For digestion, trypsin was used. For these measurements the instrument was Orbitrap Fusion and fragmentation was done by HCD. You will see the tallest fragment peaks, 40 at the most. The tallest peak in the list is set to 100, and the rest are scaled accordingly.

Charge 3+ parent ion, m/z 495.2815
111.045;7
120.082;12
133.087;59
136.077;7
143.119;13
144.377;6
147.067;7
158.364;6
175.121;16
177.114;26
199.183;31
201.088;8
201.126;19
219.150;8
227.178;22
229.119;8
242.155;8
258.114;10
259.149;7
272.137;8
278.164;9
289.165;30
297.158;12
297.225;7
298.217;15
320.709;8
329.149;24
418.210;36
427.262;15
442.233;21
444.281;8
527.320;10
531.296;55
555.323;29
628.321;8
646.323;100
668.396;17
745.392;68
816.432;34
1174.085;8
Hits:
1. LLAEQIAVDLENR (confidence 0.99)
Mods: none; Precursor mass error: +12.4 ppm; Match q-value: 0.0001; Measured neutral mass: 1482.823 Da
Fragment ions: 175.121 = y1 | 199.183 = a2 | 201.088 = AE internal | 201.126 = DL-28 internal | 227.178 = b2 | 229.119 = DL internal | 242.155 = QI internal | 272.137 = y2-17 | 289.165 = y2 | 298.217 = b3 | 329.149 = AEQ internal | 418.210 = y3 | 427.262 = b4 | 442.233 = LAEQ internal | 531.296 = y4 | 555.323 = b5 | 628.321 = y5-18 | 646.323 = y5 | 745.392 = y6 | 816.432 = y7